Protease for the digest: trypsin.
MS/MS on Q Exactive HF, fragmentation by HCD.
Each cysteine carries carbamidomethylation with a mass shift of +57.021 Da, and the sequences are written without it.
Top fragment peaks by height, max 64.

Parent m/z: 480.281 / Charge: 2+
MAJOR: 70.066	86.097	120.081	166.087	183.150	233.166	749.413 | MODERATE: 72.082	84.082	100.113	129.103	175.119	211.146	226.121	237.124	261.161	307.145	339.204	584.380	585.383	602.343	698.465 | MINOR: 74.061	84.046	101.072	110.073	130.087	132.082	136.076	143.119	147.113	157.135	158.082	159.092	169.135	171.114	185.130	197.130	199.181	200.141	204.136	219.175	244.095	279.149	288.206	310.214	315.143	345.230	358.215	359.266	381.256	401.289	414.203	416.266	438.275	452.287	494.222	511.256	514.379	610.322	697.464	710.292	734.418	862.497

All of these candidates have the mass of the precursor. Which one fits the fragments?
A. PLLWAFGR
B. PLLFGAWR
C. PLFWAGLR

The answer is C. Matching the b and y ions to the spectrum gives 4 for A, 4 for B and 9 for C.

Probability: 99%
Assigned peaks: y1 at 175.119, y2 at 288.206, y3 at 345.230, y4 at 416.266, y5 at 602.343, y6 at 749.413, y7 at 862.497, b2 at 211.146, b3 at 358.215, a2 at 183.150, internal GL-CO at 143.119, internal GL at 171.114, internal LF-CO at 233.166, internal LF at 261.161, imm P at 70.066, imm L/I at 86.097, imm F at 120.081, imm W at 159.092